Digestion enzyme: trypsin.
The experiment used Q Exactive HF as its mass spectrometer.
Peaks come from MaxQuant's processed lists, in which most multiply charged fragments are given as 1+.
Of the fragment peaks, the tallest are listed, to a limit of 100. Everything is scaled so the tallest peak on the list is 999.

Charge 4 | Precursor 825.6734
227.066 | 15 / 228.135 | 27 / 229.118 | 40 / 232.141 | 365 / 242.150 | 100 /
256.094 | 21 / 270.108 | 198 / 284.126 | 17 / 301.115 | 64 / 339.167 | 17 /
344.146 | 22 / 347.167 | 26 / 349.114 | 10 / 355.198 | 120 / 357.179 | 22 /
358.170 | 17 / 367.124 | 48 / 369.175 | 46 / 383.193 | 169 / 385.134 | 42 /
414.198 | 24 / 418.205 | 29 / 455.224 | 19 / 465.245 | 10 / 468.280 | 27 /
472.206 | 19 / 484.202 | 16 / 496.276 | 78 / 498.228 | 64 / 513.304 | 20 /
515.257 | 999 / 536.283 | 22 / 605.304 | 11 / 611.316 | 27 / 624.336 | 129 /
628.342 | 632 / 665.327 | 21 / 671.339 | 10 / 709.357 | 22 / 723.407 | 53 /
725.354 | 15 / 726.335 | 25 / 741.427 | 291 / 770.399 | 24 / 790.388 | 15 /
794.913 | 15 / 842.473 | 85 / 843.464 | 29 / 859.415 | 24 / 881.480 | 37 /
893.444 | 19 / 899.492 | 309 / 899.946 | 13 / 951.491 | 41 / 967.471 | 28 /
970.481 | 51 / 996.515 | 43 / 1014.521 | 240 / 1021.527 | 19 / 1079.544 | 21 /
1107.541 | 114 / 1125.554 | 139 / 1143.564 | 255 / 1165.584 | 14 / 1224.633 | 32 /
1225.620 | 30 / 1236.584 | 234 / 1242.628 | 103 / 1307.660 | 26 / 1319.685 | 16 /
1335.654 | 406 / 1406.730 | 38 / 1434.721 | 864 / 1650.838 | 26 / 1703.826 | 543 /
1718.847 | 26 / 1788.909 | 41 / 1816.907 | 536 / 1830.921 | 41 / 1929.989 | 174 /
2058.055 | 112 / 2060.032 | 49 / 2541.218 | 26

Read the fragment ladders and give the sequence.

The 4+ precursor ion, m/z 825.6734, has neutral mass 3298.664 Da.

From a start of water plus a proton (19.018), the y ions read from the C-terminal end:
y2 232.141: +213.123 = maybe G + R, or N + V; order not shown
y3 347.167: +115.026 = D
y4 418.205: +71.038 = A
y5 515.257: +97.052 = P
y6 628.342: +113.085 = L/I
y7 741.427: +113.085 = L/I
y8 842.473: +101.046 = T
y9 899.492: +57.019 = G
y10 1014.521: +115.029 = D
y11 1143.564: +129.043 = E
y12 1242.628: +99.064 = V
The last y ion falls 2057.04 short of MH+, which corresponds to a stretch that the mass alone does not identify

b series, N-terminal residue first, counted from a proton (1.007):
b 301.115: +300.108 = maybe H + Y, or N + W; order not shown
b 414.198: +113.083 = L/I
b 671.339: +257.141 = maybe E + K, or R + T; order not shown
b 770.399: +99.060 = V
b 970.481: +200.082 = maybe A + E; order not shown
b 1107.541: +137.060 = H
b 1236.584: +129.043 = E
b 1335.654: +99.070 = V
b 1434.721: +99.067 = V
b 1703.826: +269.105 = a stretch that the mass alone does not identify
b 1816.907: +113.081 = L/I
b 1929.989: +113.082 = L/I
b 2058.055: +128.066 = Q

Result: <300.108>L<257.141>V<200.082>HEVV<269.105>LLQVEDGTLLPAD<213.123>, incomplete where a mass is shown. Each L may be isoleucine.

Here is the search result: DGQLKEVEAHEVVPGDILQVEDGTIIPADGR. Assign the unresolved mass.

300.108: DGQ, 300.107 by calculation
257.141: KE, 257.138 by calculation
200.082: EA, 200.080 by calculation
269.105: PGD, 269.101 by calculation
213.123: GR, 213.123 by calculation
The whole peptide comes to 3298.668 Da, against 3298.664 measured.

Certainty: almost certain, 99%
Assigned peaks: 228.135 [int(QV)], 229.118 [int(EV)], 232.141 [y2], 242.150 [int(QL)], 270.108 [int(PGD)], 284.126 [int(PAD)], 301.115 [b3], 339.167 [int(QVE-H2O)], 344.146 [int(VED)], 347.167 [y3], 357.179 [int(QVE)], 369.175 [int(VPGD)], 383.193 [int(PGDI)], 414.198 [b4], 418.205 [y4], 465.245 [int(HEVV)], 472.206 [int(QVED)], 496.276 [int(PGDIL)], 498.228 [y5-NH3], 515.257 [y5], 611.316 [y6-NH3], 624.336 [int(PGDILQ)], 628.342 [y6], 671.339 [b6], 709.357 [b13-NH3++], 741.427 [y7], 770.399 [b7], 842.473 [y8], 881.480 [y9-H2O], 899.492 [y9], 899.946 [b17-H2O++], 970.481 [b9], 996.515 [y10-H2O], 1014.521 [y10], 1079.544 [a10], 1107.541 [b10], 1125.554 [y11-H2O], 1143.564 [y11], 1224.633 [y12-H2O], 1236.584 [b11], 1242.628 [y12], 1307.660 [a12], 1335.654 [b12], 1406.730 [a13], 1434.721 [b13], 1703.826 [b16], 1788.909 [a17], 1816.907 [b17], 1929.989 [b18], 2058.055 [b19]